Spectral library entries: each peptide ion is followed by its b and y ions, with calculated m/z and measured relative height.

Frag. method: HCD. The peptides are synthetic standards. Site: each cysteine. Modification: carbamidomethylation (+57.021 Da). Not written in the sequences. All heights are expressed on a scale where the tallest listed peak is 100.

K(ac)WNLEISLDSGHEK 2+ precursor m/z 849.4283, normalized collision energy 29
```text
• "147.113","4" y1
• "276.155","7" y2
• "357.192","93" b2
• "413.214","7" y3
• "470.236","11" y4
• "471.235","70" b3
• "557.268","45" y5
• "584.319","34" b4
• "672.295","24" y6
• "711.854","2" b12^2
• "713.362","25" b5
• "764.376","4" y13^2
• "785.379","21" y7
• "826.446","9" b6
• "872.411","97" y8
• "985.495","84" y9
• "1114.537","80" y10
• "1227.622","53" y11
• "1228.621","14" b10
• "1341.664","100" y12
• "1527.744","14" y13
```

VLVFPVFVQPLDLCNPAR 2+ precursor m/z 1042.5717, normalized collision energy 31
```text
• "175.119","6" y1
• "213.160","100" b2
• "312.228","54" b3
• "343.209","12" y3
• "457.252","4" y4
• "459.297","6" b4
• "528.269","2" y9^2
• "556.349","8" b5
• "617.282","6" y5
• "655.418","8" b6
• "730.366","45" y6
• "802.486","3" b7
• "813.427","4" y14^2
• "845.393","7" y7
• "886.961","3" y15^2
• "958.477","3" y8
• "1055.530","95" y9
• "1183.589","33" y10
• "1282.657","28" y11
• "1429.726","24" y12
• "1528.794","7" y13
• "1625.847","51" y14
• "1772.915","5" y15
```

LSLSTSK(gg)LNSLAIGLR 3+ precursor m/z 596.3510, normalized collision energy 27
```text
• "175.119","6" y1
• "201.123","39" b2
• "229.658","1" y4^2
• "265.176","1" y5^2
• "288.203","3" y2
• "314.207","3" b3
• "321.719","2" y6^2
• "345.224","42" y3
• "365.235","1" y7^2
• "401.239","7" b4
• "422.256","2" y8^2
• "458.309","45" y4
• "478.798","1" y9^2
• "502.287","2" b5
• "529.346","100" y5
• "529.796","4" b9^2
• "573.312","5" b10^2
• "589.319","2" b6
• "599.867","10" y10^2
• "629.854","3" b11^2
• "642.430","25" y6
• "643.383","19" y11^2
• "665.372","2" b12^2
• "693.907","22" y12^2
• "729.462","33" y7
• "737.423","51" y13^2
• "793.965","47" y14^2
• "831.457","7" b7
• "837.481","36" y15^2
• "843.505","32" y8
• "944.541","6" b8
• "956.589","16" y9
• "1058.584","3" b9
• "1145.616","4" b10
• "1198.727","2" y10
• "1285.759","2" y11
• "1329.737","2" b12
```

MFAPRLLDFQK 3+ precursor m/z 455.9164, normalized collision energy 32
```text
• "147.113","57" y1
• "275.171","12" y2
• "279.116","22" b2
• "350.153","4" b3
• "422.240","41" y3
• "460.272","1" y7^2
• "508.798","48" y8^2
• "537.267","8" y4
• "544.317","95" y9^2
• "617.851","100" y10^2
• "763.435","3" y6
• "944.502","5" b8
• "1016.589","9" y8
• "1091.571","1" b9
```

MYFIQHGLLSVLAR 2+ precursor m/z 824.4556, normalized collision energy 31
```text
• "175.119","12" y1
• "246.156","6" y2
• "295.111","65" b2
• "359.240","8" y3
• "442.180","70" b3
• "458.309","4" y4
• "483.298","25" y9^2
• "545.341","18" y5
• "547.327","5" y10^2
• "552.289","1" b9^2
• "555.264","11" b4
• "603.870","14" y11^2
• "658.425","16" y6
• "677.404","32" y12^2
• "683.322","4" b5
• "758.935","11" y13^2
• "771.509","13" y7
• "820.381","10" b6
• "828.530","91" y8
• "877.403","5" b7
• "965.589","100" y9
• "990.487","6" b8
• "1093.648","65" y10
• "1103.571","5" b9
• "1206.732","20" y11
• "1353.800","10" y12
```

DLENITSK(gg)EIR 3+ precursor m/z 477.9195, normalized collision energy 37
```text
• "175.119","29" y1
• "229.118","33" b2
• "288.203","42" y2
• "330.195","3" y4^2
• "358.161","7" b3
• "373.711","6" y5^2
• "417.246","35" y3
• "424.235","5" y6^2
• "472.204","4" b4
• "480.777","2" y7^2
• "659.383","23" y4
• "746.416","67" y5
• "847.463","100" y6
• "960.547","16" y7
• "1074.590","2" y8
```

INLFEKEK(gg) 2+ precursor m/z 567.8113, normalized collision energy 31
```text
• "228.134","100" b2
• "261.156","14" y1
• "341.218","17" b3
• "390.198","13" y2
• "397.706","3" y5^2
• "454.248","4" y6^2
• "518.293","38" y3
• "647.336","54" y4
• "794.404","96" y5
• "874.467","3" b7
• "907.488","66" y6
• "1021.531","31" y7
```

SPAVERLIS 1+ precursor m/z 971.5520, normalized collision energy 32
```text
• "185.092","7" b2
• "256.129","31" b3
• "355.198","24" b4
• "484.240","18" b5
• "488.319","43" y4
• "617.362","6" y5
• "640.341","72" b6
• "753.425","47" b7
• "787.467","19" y7
• "866.509","100" b8
• "884.520","45" y8
```

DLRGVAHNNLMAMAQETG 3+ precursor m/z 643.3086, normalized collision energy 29
```text
• "177.087","30" y2
• "229.118","3" b2
• "306.130","3" y3
• "375.206","1" b7^2
• "432.228","5" b8^2
• "434.188","1" y4
• "489.249","23" b9^2
• "541.309","2" b5
• "545.791","32" b10^2
• "611.311","31" b11^2
• "646.830","100" b12^2
• "712.350","46" b13^2
• "747.869","34" b14^2
• "749.405","6" b7
• "811.898","22" b15^2
• "863.448","2" b8
• "876.419","12" b16^2
• "977.491","1" b9
• "1090.575","2" b10
• "1221.616","1" b11
• "1292.653","2" b12
```